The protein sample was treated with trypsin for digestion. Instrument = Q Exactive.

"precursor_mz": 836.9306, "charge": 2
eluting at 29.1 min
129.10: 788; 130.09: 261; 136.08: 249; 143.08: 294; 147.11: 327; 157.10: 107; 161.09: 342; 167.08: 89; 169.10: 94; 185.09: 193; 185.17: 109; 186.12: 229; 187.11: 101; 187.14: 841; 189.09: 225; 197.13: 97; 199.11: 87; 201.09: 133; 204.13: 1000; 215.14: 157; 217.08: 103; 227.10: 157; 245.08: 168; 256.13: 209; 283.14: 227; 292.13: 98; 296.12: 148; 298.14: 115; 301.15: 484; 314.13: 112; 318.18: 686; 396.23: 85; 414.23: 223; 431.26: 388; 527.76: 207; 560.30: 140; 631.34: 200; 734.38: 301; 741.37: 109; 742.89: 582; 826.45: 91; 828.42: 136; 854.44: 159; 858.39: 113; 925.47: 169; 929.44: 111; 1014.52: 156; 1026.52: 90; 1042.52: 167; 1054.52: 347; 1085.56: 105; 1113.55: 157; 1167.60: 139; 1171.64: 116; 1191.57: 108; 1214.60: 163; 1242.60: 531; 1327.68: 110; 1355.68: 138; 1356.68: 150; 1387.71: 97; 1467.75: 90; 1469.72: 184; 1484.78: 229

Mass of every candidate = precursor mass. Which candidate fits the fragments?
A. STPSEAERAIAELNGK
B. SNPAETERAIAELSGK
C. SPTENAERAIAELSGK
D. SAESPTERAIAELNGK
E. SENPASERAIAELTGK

Answer A: STPSEAERAIAELNGK.

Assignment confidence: 0.99
Annotated peaks: 147.11 y1+, 204.13 y2+, 318.18 y3+, 431.26 y4+, 560.30 y5+, 631.34 y6+, 1171.64 y11+, 1387.71 y13+, 1484.78 y14+, 742.89 y14++, 189.09 b2+, 858.39 b8+, 929.44 b9+, 1042.52 b10+, 1113.55 b11+, 1242.60 b12+, 1355.68 b13+, 1469.72 b14+, 129.10 y1-H2O+, 130.09 y1-NH3+, 186.12 y2-H2O+, 187.11 y2-NH3+, 301.15 y3-NH3+, 414.23 y4-NH3+, 1467.75 y14-NH3+, 734.38 y14-NH3++, 161.09 a2+, 1014.52 a10+, 1085.56 a11+, 1214.60 a12+, 1327.68 a13+, 828.42 parent-NH3++, 157.10 int(PS-CO), 167.08 int(PS-H2O), 185.09 int(PS), 199.11 int(TP), 201.09 int(EA), 217.08 int(SE), 296.12 int(PSE-H2O), 314.13 int(PSE), 1356.68 b13+ isotope